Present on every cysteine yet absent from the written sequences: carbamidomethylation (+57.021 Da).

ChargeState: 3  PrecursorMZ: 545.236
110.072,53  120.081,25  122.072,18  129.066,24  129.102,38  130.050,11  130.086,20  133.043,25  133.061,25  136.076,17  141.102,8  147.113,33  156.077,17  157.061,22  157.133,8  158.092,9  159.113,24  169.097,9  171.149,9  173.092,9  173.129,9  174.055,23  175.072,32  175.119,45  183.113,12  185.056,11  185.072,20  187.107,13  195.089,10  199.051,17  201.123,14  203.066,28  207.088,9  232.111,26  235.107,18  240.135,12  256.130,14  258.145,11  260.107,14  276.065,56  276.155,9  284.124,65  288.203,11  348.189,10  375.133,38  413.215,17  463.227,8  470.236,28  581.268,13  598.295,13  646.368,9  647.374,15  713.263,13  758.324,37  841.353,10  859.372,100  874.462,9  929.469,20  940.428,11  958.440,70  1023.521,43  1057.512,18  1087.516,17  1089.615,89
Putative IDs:
#1 N[Deamidated]SVDCVVTCQGHEK | very strong
Mods: deamidation on N1; Elemental formula: C64H104N20O26S2; Monoisotopic mass: 1632.6872 Da; Cleavages seen: 10 of 13; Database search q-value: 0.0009; Precursor neutral mass: 1632.686 Da; Order not shown by the fragments: N1-S2, V3-C5
Labelled peaks: y7 = 859.372 | y8 = 958.440 | b3-H2O = 284.124 | Imm-H = 110.072 | int. VDC = 375.133 | y1-H2O = 129.102 | y6 = 758.324 | y1 = 147.113 | a2 = 175.072 | y4 = 470.236 | b2 = 203.066 | Imm-C(cam) = 133.043 | y1-NH3 = 130.086 | y9 = 1057.512 | y3 = 413.215 | y5-NH3 = 581.268 | y5 = 598.295 | y8-H2O = 940.428 | y2-H2O = 258.145 | b2-H2O = 185.056 | y2 = 276.155

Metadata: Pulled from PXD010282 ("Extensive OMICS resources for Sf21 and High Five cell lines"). The study's record names Spodoptera frugiperda and Trichoplusia ni. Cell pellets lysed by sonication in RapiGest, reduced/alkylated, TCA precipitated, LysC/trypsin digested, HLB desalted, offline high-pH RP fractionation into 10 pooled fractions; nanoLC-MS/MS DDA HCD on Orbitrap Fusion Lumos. Sample details: strain: Sf21; material: cells; extract: tryptic peptides, high pH reversed-phase prefractionated; method: MaxQuant Andromeda peak list, HCD FTMS. Protease used: trypsin. Fragments with a clear isotope pattern were recalculated as singly charged ions.